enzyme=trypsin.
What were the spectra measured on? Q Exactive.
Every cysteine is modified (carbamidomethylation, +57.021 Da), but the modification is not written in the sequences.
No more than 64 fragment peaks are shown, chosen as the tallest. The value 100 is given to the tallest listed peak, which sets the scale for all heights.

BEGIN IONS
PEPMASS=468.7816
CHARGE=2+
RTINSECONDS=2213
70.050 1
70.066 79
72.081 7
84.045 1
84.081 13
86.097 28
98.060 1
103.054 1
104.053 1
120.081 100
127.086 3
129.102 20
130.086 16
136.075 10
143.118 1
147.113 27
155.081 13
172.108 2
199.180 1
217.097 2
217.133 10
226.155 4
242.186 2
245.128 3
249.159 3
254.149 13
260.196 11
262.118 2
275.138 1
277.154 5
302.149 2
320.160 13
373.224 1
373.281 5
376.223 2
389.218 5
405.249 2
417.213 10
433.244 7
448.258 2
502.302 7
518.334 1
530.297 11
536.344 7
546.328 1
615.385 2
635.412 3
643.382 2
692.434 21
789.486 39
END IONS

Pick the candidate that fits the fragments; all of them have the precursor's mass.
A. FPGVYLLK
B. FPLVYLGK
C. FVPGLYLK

FPGVYLLK, candidate A.

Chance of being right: 99%
Labelled peaks: immonium P at 70.07, immonium V at 72.08, immonium K-NH3 at 84.08, immonium L/I at 86.10, immonium F at 120.08, internal PG-CO at 127.09, y1-H2O at 129.10, y1-NH3 at 130.09, immonium Y at 136.08, y1 at 147.11, internal PG at 155.08, a2 at 217.13, y2-H2O at 242.19, b2 at 245.13, internal YL-CO at 249.16, internal PGV at 254.15, y2 at 260.20, internal YL at 277.15, b3 at 302.15, internal GVY at 320.16, y3 at 373.28, internal VYL at 376.22, internal PGVY at 417.21, internal GVYL at 433.24, y4-H2O at 518.33, internal PGVYL at 530.30, y4 at 536.34, y5 at 635.41, internal PGVYLL at 643.38, y6 at 692.43, y7 at 789.49